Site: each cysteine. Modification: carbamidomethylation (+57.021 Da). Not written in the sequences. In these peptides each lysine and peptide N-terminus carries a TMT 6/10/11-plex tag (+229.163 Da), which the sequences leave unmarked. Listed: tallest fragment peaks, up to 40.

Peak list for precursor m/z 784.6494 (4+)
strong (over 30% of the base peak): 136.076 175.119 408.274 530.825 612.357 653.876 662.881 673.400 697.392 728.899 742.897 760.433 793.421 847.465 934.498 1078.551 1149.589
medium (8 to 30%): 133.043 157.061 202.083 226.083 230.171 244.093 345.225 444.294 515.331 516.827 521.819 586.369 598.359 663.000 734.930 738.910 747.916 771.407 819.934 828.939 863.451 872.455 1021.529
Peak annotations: y1 (175.119) | y3 (345.225) | y4 (444.294) | y5 (515.331) | y6 (586.369) | y7 (673.400) | y8 (760.433) | y9 (847.465) | y10 (934.498) | y11 (1021.529) | y12 (1078.551) | y13 (1149.589) | b3++ (408.274) | b6++ (530.825) | b7++ (612.357) | b8++ (662.881) | b9++ (742.897) | b10++ (793.421) | b11++ (828.939) | b12++ (872.455) | b6-H2O++ (521.819) | b8-H2O++ (653.876) | b11-H2O++ (819.934) | b12-H2O++ (863.451) | internal SN (202.083) | internal NE-H2O (226.083) | internal NE (244.093) | imm(C(cam)) (133.043) | imm(Y) (136.076) | whole tag (230.171)
Top candidate: LKDSGTYTCTASNEAGSSSSSAAVAVR
ID confidence: 0.99
PTMs: only the fixed ones
Chemical formula: C123[13C]8H217N35[15N]2O49S
Theoretical neutral mass: 3134.5556 Da
Error: +4.1 ppm
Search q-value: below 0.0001
Source protein: Titin (Ttn, A2ASS6)
Position in protein: 4596-4622
Taxon: Mus musculus
Neutral mass: 3134.568 Da
Order taken from the database: L1-D3, S4-T6, N13-E14, A25-V26

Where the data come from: Taxonomy: Mus musculus. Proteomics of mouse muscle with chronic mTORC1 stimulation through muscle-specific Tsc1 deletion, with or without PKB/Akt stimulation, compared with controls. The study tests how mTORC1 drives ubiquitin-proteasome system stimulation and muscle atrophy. The sample: material: skeletal muscle. Proteolysis: trypsin. Which instrument? Q Exactive HF.